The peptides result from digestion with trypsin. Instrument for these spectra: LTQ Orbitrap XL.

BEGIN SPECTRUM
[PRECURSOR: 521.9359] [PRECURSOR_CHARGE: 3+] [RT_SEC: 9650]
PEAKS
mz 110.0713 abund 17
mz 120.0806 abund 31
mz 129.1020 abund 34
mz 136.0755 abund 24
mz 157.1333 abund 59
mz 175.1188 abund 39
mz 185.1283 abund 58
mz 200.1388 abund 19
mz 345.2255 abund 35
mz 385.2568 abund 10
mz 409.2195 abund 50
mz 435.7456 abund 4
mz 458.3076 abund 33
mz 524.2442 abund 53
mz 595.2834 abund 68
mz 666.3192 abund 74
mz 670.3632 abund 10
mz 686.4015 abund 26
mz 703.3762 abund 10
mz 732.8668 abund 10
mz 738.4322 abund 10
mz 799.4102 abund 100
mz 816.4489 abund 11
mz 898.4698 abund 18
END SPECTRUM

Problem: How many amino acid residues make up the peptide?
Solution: Peptide length = 13 residues.

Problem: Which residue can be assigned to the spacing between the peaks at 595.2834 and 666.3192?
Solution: The distance between the peaks is 71.0358, which fits the residue mass of alanine (A), 71.0371.

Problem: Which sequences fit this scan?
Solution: VWRIDEVAADSFR
Confidence: almost certain

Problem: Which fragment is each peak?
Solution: [(120.0806, "imm(F)"), (175.1188, "y1"), (409.2195, "y3"), (524.2442, "y4"), (595.2834, "y5"), (666.3192, "y6"), (670.3632, "b5"), (732.8668, "y12^2+"), (799.4102, "b6"), (898.4698, "b7")]

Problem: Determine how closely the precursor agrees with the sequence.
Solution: Error +1.1 ppm vs. calculated m/z 521.9353.

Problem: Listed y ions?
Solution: y1, y3, y4, y5, y6 and y12.

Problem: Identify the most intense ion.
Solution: mz=799.4102; ion=b6; description=the first 6 residues (VWRIDE), charge 1+

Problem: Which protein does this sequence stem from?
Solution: DNA helicase-related protein (PP_3691, Q88GN0), residues 72 to 84.